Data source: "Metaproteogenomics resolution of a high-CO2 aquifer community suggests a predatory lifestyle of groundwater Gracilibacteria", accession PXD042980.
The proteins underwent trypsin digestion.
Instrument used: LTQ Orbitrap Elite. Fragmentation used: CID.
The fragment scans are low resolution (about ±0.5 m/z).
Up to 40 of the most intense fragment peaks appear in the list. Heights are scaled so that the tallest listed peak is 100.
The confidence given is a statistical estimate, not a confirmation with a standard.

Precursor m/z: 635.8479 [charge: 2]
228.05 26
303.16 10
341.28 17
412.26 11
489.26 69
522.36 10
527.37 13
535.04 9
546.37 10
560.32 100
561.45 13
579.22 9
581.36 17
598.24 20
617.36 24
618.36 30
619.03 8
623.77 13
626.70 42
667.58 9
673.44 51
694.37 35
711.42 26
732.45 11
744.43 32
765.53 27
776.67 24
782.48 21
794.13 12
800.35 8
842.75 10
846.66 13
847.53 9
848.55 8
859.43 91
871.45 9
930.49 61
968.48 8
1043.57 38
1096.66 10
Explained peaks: 303.16 -> y2; 489.26 -> y3; 560.32 -> y4; 673.44 -> y5; 744.43 -> y6; 859.43 -> y7; 930.49 -> y8; 1043.57 -> y9; 522.36 -> y9^2+; 579.22 -> y10^2+; 228.05 -> b2; 341.28 -> b3; 412.26 -> b4; 527.37 -> b5; 598.24 -> b6; 711.42 -> b7; 782.48 -> b8; 968.48 -> b9; 1096.66 -> b10; 581.36 -> b6-NH3; 694.37 -> b7-NH3; 626.70 -> p-H2O^2+; 561.45 -> y4 M+1
Sequences that fit:
1) LNLADALAWQR (high)
Modifications: none | Formula: C57H91N17O16 | Calculated monoisotopic mass: 1269.6830 Da | Precursor mass error: -1.4 ppm